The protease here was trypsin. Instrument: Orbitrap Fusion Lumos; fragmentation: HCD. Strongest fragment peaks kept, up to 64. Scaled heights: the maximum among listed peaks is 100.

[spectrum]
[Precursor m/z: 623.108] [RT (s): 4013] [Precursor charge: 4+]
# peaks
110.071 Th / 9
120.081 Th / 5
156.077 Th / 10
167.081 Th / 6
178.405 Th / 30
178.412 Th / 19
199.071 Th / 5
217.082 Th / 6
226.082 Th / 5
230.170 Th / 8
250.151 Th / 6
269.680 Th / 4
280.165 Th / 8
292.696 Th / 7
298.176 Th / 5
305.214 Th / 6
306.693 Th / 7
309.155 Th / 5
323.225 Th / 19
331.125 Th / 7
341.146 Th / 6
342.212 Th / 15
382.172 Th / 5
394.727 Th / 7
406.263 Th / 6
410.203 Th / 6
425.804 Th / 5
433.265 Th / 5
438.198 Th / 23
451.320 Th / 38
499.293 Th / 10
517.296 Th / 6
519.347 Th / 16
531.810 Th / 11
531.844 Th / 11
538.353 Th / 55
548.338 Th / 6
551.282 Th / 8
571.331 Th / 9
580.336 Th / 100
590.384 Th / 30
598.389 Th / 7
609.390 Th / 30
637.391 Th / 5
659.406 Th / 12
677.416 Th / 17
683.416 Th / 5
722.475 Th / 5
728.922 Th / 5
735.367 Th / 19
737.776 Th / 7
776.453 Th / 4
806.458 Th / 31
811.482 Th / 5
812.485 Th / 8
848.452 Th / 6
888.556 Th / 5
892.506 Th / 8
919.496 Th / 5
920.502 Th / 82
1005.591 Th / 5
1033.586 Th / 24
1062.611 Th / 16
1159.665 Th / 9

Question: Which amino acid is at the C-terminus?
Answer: Lysine (K).

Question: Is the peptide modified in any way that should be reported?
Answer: Reportable modification: yes; a TMTpro tag on the N-terminus and a TMTpro tag on K19.

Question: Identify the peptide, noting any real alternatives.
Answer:
1. (tmtpro)-TLASENIPSLPPGGELASK(tmtpro): secure, 99%

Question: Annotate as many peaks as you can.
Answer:
y1: 451.320
y2: 538.353
y2++: 269.680
y3: 609.390
y4: 722.475
y8: 1062.611
y8++: 531.810
y9: 1159.665
y9++: 580.336
y12++: 728.922
b1: 406.263
b2: 519.347
b3: 590.384
b4: 677.416
b5: 806.458
b6: 920.502
b7: 1033.586
y9-H2O++: 571.331
y13-H2O++: 776.453
b4-H2O: 659.406
a6: 892.506
a7: 1005.591
internal SE-H2O: 199.071
internal SE: 217.082
internal IPS-H2O: 280.165
internal IPS: 298.176
internal PPGG: 309.155
internal SEN: 331.125
internal PGGE: 341.146
internal PPGGE: 438.198
internal PPGGEL: 551.282
whole tag: 305.214

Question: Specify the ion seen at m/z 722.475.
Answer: You are looking at y4 at m/z 722.475, which corresponds to the last 4 residues (LASK), charge 1+.

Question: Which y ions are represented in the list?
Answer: y1, y2, y3, y4, y8, y9 and y12.